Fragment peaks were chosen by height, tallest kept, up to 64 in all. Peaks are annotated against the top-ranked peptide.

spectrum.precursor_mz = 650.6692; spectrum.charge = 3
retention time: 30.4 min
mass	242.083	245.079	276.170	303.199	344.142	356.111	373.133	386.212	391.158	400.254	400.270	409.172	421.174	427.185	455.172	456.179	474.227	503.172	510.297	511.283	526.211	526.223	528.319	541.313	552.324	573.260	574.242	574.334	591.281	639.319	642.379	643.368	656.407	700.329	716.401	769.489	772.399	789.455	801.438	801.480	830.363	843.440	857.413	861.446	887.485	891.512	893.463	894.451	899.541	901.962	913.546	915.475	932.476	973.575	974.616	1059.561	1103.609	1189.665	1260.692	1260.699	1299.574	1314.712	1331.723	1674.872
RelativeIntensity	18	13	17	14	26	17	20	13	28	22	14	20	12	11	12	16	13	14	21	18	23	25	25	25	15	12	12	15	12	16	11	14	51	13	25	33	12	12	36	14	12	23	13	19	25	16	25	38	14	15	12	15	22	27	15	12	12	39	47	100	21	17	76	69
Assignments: {"303.199": "y3 +VGK", "400.254": "y4 +P", "528.319": "y5 +Q", "656.407": "y6 +K", "769.489": "y7 +L", "973.575": "y9 +GF", "1189.665": "y11 +SE", "1260.692": "y12 +A", "1331.723": "y13 +A", "1674.872": "y16 +DEV", "901.962": "y17 2+ +Q", "391.158": "b3 +FQD", "511.283": "y5-NH3", "899.541": "y8-NH3", "1314.712": "y13-NH3", "893.463": "y17-NH3 2+", "503.172": "b4-NH3", "830.363": "b8-H2O", "344.142": "DEV internal", "373.133": "QDE internal"}
Candidate: FQDEVAASEGFLKQPVGK (confident, 99%)
PTMs: none; Chemical formula: C88H136N22O28; Monoisotopic mass: 1948.9894 Da; Precursor mass error: -1.9 ppm; Explained intensity: 42%; Backbone bonds with an ion: 12 of 17; Precursor neutral mass: 1948.986 Da; Cleavage: one end was not made by the enzyme; Order taken from the database: E4-V5, S8-E9, G10-F11, V16-K18

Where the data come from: The study covers Saccharomyces cerevisiae and Escherichia coli str. K-12 substr. W3110. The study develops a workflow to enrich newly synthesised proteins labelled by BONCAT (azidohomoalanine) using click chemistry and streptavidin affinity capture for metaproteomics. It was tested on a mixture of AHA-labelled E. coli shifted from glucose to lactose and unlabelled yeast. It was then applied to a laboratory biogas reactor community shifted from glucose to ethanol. Digestion protease: trypsin. Source instrument: Bruker Daltonics timsTOF series.